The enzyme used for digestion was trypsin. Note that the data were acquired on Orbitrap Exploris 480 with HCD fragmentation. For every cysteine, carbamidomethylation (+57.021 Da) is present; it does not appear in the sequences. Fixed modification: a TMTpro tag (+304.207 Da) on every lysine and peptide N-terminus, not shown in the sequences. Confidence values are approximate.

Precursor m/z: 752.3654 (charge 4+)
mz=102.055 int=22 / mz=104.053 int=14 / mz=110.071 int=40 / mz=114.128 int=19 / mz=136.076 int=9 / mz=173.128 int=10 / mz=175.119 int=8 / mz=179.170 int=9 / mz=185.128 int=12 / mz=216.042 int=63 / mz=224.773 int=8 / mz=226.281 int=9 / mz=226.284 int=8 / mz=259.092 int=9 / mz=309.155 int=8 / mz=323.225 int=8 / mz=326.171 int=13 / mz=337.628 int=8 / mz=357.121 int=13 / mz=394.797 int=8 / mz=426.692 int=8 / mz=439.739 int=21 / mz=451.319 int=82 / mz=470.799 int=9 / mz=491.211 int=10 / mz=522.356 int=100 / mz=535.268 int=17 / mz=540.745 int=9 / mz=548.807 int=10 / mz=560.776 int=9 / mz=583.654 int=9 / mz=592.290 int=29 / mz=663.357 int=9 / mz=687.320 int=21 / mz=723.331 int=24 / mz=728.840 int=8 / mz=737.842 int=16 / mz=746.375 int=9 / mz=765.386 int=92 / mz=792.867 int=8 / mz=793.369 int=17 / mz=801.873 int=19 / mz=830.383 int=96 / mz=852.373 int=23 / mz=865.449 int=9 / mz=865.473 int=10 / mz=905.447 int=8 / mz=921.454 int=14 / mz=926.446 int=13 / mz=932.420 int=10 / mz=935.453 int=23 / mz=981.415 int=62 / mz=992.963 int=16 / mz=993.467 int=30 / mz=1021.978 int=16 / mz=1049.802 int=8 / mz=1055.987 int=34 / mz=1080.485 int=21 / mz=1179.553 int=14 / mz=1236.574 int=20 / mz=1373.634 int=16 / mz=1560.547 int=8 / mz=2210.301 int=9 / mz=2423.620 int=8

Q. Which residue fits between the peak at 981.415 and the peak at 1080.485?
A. Taking the difference yields 99.070, in agreement with valine (V), residue mass 99.068.

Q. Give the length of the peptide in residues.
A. Its length is 22 residues.

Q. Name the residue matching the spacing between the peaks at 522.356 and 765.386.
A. Peak-to-peak difference 243.030; matches tyrosine (Y) with phosphorylation, residue mass 243.030.

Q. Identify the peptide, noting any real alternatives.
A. DDGMEEVVGHTQGPLDGSLY[Phospho]AK [99%]

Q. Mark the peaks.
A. y2 (522.356), b13²⁺ (830.383), y3 (765.386), y1 (451.319), Y(ph) immonium (216.042), b6 (981.415), H immonium (110.071), b18-H2O²⁺ (1055.987), b16²⁺ iso1 (993.467), b3 (592.290), b4 (723.331), b5 (852.373), b15²⁺ (935.453), E immonium (102.055), y4²⁺ (439.739), b7 (1080.485), b10²⁺ (687.320), b9 (1236.574), b12²⁺ (801.873), b2 (535.268), b11²⁺ (737.842), b10 (1373.634), b16²⁺ (992.963), M immonium (104.053), b8 (1179.553), internal-LY[Phospho] (357.121), b15-H2O²⁺ (926.446), internal-PLD (326.171), internal-EE (259.092), Y immonium (136.076), y14-H2O²⁺ (905.447), b12-H2O²⁺ (792.867), b11-H2O²⁺ (728.840)

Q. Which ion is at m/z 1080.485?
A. m/z 1080.485 is assigned as b7, that is, the first 7 residues (DDGMEEV), charge 1+.

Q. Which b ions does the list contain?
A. b2, b3, b4, b5, b6, b7, b8, b9, b10, b11, b12, b13, b15 and b16.

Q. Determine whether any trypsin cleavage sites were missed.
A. There are none.

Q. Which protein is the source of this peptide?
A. Tensin-1 (TNS1, Q9HBL0), residues 472 to 493.